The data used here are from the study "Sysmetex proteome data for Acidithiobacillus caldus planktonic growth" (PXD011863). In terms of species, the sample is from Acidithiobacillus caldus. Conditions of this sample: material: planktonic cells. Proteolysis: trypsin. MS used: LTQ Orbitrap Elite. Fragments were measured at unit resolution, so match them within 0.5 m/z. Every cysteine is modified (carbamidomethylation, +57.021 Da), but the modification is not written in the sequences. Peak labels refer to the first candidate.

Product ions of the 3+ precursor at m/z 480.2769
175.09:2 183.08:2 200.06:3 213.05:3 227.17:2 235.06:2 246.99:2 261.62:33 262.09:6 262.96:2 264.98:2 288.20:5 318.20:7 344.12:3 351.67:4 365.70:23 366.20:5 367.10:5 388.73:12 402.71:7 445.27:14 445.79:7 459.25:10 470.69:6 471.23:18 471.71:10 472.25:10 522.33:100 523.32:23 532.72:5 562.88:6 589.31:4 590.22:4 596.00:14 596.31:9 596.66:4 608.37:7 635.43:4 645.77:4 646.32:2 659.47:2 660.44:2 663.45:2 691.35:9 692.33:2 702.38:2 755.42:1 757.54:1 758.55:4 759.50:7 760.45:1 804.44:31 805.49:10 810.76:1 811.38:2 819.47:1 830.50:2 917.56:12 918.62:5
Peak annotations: 522.33 y4, 261.62 y4 2+, 804.44 b6, 523.32 y4 isotope, 917.56 b7, 459.25 b7 2+, 805.49 b6 isotope, 691.35 b5, 318.20 y5 2+, 402.71 b6 2+, 288.20 y2, 918.62 b7 isotope, 635.43 y5, 663.45 y10 2+, 692.33 b5 isotope, 175.09 y1
Call: LYREEILPHIR - very high
Mods: none; Elemental formula: C66H107N19O17; Theoretical neutral mass: 1437.8092 Da; Mass error: -0.3 ppm; Source protein: Ketol-acid reductoisomerase (NADP(+)) (ilvC, A0A1E7YUT8); Protein positions: 88-98; Measured neutral mass: 1437.809 Da